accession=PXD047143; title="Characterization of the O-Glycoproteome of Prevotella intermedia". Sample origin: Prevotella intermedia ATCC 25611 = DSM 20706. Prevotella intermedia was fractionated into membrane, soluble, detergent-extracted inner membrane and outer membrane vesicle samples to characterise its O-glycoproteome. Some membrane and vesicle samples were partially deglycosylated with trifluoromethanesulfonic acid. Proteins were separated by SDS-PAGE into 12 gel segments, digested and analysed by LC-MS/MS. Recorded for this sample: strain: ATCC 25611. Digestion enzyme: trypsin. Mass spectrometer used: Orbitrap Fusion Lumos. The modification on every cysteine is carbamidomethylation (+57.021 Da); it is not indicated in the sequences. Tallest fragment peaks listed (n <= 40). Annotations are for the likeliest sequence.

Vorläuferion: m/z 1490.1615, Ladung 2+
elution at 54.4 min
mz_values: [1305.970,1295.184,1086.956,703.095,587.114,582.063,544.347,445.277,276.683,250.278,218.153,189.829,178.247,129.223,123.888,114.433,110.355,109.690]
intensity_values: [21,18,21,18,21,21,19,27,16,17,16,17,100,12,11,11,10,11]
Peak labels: 218.153 [y_2 +AK], 445.277 [y_4 +LN], 544.347 [y_5 +V]
Call: QMQM[+15.9949]CMQQNMQAASTFM[+15.9949]QDLVLNAK, very weak; else QMQM[+15.9949]CMQQNM[+15.9949]QAASTFMQDLVLNAK, very weak; else QMQMCMQQNM[+15.9949]QAASTFM[+15.9949]QDLVLNAK, very weak; else QMQMCM[+15.9949]QQNMQAASTFM[+15.9949]QDLVLNAK, very weak